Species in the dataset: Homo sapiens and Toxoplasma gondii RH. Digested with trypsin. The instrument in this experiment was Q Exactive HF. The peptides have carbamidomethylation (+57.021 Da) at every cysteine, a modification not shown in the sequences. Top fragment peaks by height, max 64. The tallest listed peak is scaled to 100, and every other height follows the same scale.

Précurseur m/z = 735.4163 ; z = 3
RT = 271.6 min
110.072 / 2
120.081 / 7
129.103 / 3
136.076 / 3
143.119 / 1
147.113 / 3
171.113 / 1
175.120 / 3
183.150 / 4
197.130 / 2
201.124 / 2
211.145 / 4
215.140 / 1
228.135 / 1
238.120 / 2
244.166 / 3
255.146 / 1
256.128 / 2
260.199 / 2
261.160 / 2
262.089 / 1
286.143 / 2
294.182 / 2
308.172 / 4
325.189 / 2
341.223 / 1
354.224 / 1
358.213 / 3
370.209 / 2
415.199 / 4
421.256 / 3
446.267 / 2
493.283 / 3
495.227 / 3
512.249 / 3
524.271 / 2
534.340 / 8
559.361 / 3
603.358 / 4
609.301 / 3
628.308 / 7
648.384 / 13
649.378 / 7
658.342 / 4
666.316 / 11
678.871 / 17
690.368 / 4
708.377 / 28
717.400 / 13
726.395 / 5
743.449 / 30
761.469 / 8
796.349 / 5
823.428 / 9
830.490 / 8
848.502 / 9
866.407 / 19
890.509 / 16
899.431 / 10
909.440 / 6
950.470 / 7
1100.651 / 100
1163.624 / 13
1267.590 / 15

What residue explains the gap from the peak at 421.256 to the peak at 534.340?
Observed difference: 113.084. Matching residue: leucine or isoleucine (L/I). Residue mass: 113.084.

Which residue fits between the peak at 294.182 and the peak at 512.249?
The step is 218.067; tryptophan (W) with dioxidation has residue mass 218.069 and matches it.

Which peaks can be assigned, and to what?
ion	m/z
y1+ +K	147.113
y2+ +F	294.182
y3+ +W[Dioxidation]	512.249
y5+ +PV	708.377
y11++	678.871
b2+ +VA	171.113
b3+ +H	308.172
b4+ +I	421.256
b5+ +L	534.340
b6+ +N	648.384
b7+ +I	761.469
b8+ +S	848.502
y1-H2O+	129.103
y3-NH3+	495.227
b8-H2O+	830.490
a2+	143.119
int. PLN	325.189
int. PVW[Dioxidation]	415.199
imm(H)	110.072
imm(F)	120.081

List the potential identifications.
{"VAHILNISPPLNLNPVW[Dioxidation]FK": "fairly high"}

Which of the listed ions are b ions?
b2, b3, b4, b5, b6, b7 and b8.

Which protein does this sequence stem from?
Hydroxysteroid dehydrogenase-like protein 2 (HSDL2, Q6YN16, Homo sapiens), residues 145 to 163.